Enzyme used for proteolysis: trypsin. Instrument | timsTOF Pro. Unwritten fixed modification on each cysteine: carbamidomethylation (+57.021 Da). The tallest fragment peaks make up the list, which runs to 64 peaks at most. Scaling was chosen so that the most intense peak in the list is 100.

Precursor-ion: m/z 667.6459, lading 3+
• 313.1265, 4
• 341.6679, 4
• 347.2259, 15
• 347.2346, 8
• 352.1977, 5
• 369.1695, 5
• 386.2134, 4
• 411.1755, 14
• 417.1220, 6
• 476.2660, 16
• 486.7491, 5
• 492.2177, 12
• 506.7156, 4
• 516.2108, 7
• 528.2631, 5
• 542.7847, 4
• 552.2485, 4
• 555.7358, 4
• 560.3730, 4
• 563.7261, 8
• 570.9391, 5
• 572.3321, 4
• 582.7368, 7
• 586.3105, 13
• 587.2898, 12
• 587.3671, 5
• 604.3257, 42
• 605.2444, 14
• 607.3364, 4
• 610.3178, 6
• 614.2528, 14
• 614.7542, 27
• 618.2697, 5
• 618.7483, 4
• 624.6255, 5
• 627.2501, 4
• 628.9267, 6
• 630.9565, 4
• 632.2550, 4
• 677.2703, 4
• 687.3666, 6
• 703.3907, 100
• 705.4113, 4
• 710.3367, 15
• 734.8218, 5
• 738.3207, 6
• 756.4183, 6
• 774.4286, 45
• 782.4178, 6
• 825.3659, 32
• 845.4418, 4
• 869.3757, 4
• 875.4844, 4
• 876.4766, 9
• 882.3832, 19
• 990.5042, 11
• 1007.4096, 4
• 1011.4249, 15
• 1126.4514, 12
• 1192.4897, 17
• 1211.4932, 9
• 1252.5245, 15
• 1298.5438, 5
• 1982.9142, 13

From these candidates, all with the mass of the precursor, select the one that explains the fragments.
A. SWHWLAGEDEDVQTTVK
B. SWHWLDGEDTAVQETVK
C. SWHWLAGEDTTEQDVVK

It's B: SWHWLDGEDTAVQETVK. Tally of matched b and y ions: 4 for A, 17 for B and 2 for C.

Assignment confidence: high, 99%
Peaks accounted for: 703.3907 y(6) | 774.4286 y(7) | 604.3257 y(5) | 825.3659 b(6) | 882.3832 b(7) | 476.2660 y(4) | 710.3367 b(5) | 347.2259 y(3) | 1011.4249 b(8) | 605.2444 b(10)-18^2 | 411.1755 b(3) | 614.2528 b(10)^2 | 586.3105 y(5)-18 | 1126.4514 b(9) | 990.5042 y(9) | 563.7261 b(9)^2 | 756.4183 y(7)-18 | 417.1220 internal-DGED | 1298.5438 b(11) | 486.7491 y(9)-18^2 | 352.1977 y(6)^2 | 875.4844 y(8) | 869.3757 b(15)-18^2 | 552.2485 internal-HWLD